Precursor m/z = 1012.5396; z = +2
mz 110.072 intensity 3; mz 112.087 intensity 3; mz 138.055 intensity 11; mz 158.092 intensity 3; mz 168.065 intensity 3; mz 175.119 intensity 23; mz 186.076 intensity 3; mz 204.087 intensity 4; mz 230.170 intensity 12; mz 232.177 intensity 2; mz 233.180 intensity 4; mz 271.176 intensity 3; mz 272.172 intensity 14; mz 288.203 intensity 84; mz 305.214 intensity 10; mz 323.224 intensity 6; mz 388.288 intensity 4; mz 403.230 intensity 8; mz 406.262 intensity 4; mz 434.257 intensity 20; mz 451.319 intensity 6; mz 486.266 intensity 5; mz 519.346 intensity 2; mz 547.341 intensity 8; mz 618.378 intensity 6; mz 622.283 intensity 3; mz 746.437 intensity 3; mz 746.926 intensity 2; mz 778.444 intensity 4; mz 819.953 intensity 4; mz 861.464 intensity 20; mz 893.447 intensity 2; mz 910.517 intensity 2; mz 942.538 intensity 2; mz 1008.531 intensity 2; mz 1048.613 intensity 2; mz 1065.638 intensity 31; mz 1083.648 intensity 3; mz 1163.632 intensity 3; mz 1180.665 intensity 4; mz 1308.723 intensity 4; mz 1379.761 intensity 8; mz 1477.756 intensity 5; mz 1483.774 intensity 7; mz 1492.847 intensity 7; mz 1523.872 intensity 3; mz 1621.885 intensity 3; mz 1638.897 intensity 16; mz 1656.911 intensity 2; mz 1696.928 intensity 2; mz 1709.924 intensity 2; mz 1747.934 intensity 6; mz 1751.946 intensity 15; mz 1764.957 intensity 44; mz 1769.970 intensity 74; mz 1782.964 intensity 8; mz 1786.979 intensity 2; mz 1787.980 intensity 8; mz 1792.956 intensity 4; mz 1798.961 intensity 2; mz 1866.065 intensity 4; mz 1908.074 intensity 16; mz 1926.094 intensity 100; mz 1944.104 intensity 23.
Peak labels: 175.12 [y1 +R], 288.20 [y2 +L], 403.23 [y3 +D], 434.26 [b1 +[+304.2071]-E], 547.34 [b2 +I], 618.38 [b3 +A], 746.44 [b4 +Q], 861.46 [b5 +D], 1008.53 [b6 +F], 158.09 [y1-NH3], 271.18 [y2-NH3], 486.27 [y4-H3PO4], 1065.64 [y6-H3PO4], 1180.67 [y7-H3PO4], 1308.72 [y8-H3PO4], 1379.76 [y9-H3PO4], 1492.85 [y10-H3PO4], 746.93 [y10-H3PO4^2], 1523.87 [b8-H3PO4], 1638.90 [b9-H3PO4], 819.95 [b9-H3PO4^2], 406.26 [a1], 519.35 [a2], 112.09 [imm. R-NH3], 305.21 [cleaved tag]
Best hit: [+304.2071]-EIAQDFK[+304.2071]T[+79.9663]DLR, 99%
Molecular formula: C74[13C]14H145N18[15N]4O29P
Precursor mass error: +0.5 ppm
Share of listed intensity explained: 40%
Bonds covered: 9 of 10
Measured neutral mass: 2023.065 Da

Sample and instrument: The material is from Homo sapiens. The sample: material: left ventricular myocardium. The peptides come from proteins digested with trypsin. Tandem mass spectra were obtained on Q Exactive HF-X. Peaks come from MaxQuant's processed lists, in which most multiply charged fragments are given as 1+.